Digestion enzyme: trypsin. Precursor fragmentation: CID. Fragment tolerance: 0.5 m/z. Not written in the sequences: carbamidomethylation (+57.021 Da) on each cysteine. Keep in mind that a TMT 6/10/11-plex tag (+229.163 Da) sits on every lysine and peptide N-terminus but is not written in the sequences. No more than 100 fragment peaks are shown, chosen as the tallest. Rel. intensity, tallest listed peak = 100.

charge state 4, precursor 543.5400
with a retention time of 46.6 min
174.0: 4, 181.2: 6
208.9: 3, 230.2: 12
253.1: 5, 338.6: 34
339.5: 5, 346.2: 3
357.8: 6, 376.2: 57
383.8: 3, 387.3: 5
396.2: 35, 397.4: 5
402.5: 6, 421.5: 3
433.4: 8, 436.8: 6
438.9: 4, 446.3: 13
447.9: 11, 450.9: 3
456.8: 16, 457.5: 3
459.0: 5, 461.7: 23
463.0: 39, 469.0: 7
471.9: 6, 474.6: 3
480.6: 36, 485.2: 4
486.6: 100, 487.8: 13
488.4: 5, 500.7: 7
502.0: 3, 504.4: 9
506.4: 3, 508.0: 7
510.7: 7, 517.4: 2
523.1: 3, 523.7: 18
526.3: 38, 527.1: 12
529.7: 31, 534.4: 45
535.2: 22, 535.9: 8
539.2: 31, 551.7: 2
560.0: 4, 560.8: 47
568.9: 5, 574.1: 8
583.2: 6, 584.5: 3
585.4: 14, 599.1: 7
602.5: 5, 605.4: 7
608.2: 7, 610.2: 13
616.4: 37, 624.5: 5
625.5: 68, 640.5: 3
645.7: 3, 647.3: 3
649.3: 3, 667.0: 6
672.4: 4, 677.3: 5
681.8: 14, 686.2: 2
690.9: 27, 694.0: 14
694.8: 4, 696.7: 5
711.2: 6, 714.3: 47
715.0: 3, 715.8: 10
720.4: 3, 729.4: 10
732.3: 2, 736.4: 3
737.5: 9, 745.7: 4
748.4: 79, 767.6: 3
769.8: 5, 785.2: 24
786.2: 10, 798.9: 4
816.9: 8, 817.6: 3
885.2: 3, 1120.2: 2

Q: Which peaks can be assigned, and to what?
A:
y1 376.2
y3^2 338.6
y4^2 396.2
y6^2 504.4
y7^2 560.8
y8^2 625.5
y9^2 694.0
y9^3 463.0
y10^2 729.4
y10^3 486.6
y11^3 529.7
b3 585.4
b4 714.3
b6^2 461.7
b7^2 526.3
b10^2 690.9
b11^2 748.4
b12^2 816.9
b10-18^2 681.8

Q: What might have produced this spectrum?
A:
1. ILEEAHELSEDHYK, 99%

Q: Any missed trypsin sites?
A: Missed sites: 0.

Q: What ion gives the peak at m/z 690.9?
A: The annotation at m/z 690.9 is b10^2, which stands for the first 10 residues (ILEEAHELSE), charge 2+.

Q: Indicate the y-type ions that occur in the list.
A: y1, y3, y4, y6, y7, y8, y9, y10 and y11.